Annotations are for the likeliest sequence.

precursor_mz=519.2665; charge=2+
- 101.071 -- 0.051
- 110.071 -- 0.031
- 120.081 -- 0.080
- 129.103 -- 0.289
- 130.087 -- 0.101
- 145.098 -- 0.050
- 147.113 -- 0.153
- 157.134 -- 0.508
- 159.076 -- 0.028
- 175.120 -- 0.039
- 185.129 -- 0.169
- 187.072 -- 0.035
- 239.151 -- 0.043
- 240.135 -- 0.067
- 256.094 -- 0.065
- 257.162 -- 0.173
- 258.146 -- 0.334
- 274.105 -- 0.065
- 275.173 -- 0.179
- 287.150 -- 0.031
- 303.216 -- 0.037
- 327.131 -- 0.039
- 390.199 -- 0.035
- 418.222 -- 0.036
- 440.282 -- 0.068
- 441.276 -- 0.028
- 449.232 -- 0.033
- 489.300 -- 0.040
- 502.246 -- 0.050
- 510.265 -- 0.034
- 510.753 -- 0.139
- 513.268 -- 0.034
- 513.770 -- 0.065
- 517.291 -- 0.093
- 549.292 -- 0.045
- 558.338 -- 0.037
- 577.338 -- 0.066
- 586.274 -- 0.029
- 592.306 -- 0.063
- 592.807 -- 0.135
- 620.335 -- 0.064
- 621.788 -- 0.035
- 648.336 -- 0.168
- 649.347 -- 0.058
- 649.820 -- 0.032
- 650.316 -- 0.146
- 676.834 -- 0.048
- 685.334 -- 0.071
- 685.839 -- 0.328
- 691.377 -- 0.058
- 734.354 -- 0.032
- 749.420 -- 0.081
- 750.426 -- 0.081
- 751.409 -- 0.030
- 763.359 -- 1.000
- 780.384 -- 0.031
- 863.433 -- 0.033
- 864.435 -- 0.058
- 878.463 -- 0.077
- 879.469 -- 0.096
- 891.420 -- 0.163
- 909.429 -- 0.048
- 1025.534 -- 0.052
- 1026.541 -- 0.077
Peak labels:
mz,ion
147.113,y1
275.173,y2
390.199,y3
734.354,y6
418.222,b3
517.291,b4
648.336,b5
763.359,b6
891.420,b7
129.103,y1-H2O
130.087,y1-NH3
257.162,y2-H2O
258.146,y2-NH3
287.150,b2-NH3
620.335,a5
510.265,precursor-H2O++
510.753,precursor-NH3++
101.071,Q immonium
120.081,F immonium
Match: FRNVMDQK
Reliability: very high, 99%
Modifications: none | Elemental formula: C44H72N14O13S | Explained intensity: 49% | Bonds covered: 6 of 7 | Protein's organism: Acididesulfobacillus acetoxydans | Neutral mass: 1036.518 Da | Residues whose order the peaks leave open: F1-R2
Likely also present: ALADSAFETAHHRK/3 at m/z 518.60, with b2 185.129, y2 303.216, y4 577.338, y6 749.420, y7 878.463, y8 1025.534

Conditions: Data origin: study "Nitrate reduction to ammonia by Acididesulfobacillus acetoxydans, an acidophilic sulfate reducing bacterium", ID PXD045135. The sample is from Acididesulfobacillus acetoxydans. Sample details: strain: DSM 29876; material: cells; medium: anoxic basal medium with glycerol and yeast extract; time: mid-exponential phase; treatment: nitrate as electron acceptor (20 mM nitrate). The peptides come from proteins digested with trypsin. Spectra from Orbitrap Exploris 480, fragmentation method HCD.